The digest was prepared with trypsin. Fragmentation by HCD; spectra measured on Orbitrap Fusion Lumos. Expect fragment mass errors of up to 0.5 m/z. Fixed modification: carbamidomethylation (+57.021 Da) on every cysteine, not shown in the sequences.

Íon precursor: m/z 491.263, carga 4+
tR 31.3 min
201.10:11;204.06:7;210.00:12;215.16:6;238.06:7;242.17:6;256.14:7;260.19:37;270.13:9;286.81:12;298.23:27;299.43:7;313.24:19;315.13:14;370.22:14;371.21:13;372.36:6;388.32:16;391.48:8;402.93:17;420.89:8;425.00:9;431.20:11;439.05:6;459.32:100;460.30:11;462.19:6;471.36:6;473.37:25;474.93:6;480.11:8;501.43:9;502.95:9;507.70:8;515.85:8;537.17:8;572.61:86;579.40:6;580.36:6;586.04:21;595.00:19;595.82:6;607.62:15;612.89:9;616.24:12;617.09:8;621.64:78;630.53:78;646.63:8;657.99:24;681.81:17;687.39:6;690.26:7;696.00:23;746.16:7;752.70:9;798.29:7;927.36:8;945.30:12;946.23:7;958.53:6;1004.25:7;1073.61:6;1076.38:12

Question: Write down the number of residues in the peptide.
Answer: Length: 16 residues.

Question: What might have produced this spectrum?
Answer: WKFYLEHPSAMLAQLK - confident

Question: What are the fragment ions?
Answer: 260.19 (y2), 388.32 (y3), 459.32 (y4), 572.61 (y5), 286.81 (y5²⁺), 431.20 (y8²⁺), 958.53 (y9), 480.11 (y9²⁺), 612.89 (y11²⁺), 315.13 (b2), 462.19 (b3), 313.24 (b4²⁺), 502.95 (b7²⁺), 595.00 (b9²⁺), 630.53 (b10²⁺), 420.89 (b10³⁺), 696.00 (b11²⁺), 752.70 (b12²⁺), 242.17 (y2-H2O), 298.23 (b2-NH3), 586.04 (b9-H2O²⁺), 460.30 (y4 isotope)

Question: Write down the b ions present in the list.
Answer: b2, b3, b4, b7, b9, b10, b11 and b12.

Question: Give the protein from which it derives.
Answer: Lipoamide acyltransferase component of branched-chain alpha-keto acid dehydrogenase complex, mitochondrial (dbt-1, Q23571), residues 433 to 448.